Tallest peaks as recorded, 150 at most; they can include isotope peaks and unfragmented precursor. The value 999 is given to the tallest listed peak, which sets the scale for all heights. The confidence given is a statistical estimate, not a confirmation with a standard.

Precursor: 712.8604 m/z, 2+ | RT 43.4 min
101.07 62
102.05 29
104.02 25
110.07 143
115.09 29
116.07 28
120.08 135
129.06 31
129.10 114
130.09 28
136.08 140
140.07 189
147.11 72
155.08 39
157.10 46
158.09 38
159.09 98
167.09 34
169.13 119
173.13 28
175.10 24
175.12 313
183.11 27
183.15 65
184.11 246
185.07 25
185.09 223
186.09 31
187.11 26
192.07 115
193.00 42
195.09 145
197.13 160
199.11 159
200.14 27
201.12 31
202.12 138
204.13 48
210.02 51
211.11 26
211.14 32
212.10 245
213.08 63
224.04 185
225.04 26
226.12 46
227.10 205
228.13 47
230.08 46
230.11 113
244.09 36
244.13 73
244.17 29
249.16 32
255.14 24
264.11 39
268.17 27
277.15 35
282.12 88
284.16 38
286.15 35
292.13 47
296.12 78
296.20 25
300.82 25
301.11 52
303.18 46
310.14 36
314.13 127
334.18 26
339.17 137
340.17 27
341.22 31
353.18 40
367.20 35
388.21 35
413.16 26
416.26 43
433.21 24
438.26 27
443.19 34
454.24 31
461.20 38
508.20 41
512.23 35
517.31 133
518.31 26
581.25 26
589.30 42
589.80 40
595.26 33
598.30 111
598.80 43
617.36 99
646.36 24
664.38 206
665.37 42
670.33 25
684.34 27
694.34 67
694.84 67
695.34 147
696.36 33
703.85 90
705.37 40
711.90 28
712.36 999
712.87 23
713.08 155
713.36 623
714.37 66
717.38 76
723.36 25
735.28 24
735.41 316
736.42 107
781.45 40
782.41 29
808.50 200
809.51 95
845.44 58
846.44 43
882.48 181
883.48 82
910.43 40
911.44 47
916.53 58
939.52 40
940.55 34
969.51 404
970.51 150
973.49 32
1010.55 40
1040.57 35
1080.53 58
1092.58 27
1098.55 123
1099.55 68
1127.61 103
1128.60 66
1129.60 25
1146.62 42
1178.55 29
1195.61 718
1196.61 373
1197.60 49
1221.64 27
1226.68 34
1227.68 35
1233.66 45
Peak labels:
| m/z | ion |
|---|---|
| 101.07 | a1 |
| 102.05 | E immonium |
| 120.08 | F immonium |
| 158.09 | y1-NH3 |
| 175.12 | y1 |
| 202.12 | a2 |
| 212.10 | b2-H2O |
| 213.08 | b2-NH3 |
| 230.11 | b2 |
| 286.15 | y2-NH3 |
| 296.12 | PES-H2O internal |
| 303.18 | y2 |
| 310.14 | b3-NH3 |
| 314.13 | PES internal |
| 416.26 | y3 |
| 517.31 | y4 |
| 518.31 | y4 isotope |
| 589.30 | y10-H2O 2+ |
| 589.80 | y10-H2O 2+ isotope |
| 598.30 | y10 2+ |
| 598.80 | y10 2+ isotope |
| 646.36 | y5-H2O |
| 664.38 | y5 |
| 703.85 | prec-H2O 2+ |
| 735.41 | y6 |
| 736.42 | y6 isotope |
| 882.48 | y7 |
| 969.51 | y8 |
| 970.51 | y8 isotope |
| 1080.53 | y9-H2O |
| 1098.55 | y9 |
| 1195.61 | y10 |
| 1196.61 | y10 isotope |
Peptide candidates: {"QTPESFAFTLQR": "near certain"}
Mods: none
Precursor error: -2.3 ppm
Backbone bonds with an ion: 10 of 11
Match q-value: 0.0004

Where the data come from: The proteins had been digested by trypsin. Tandem mass spectra were obtained on Q Exactive HF.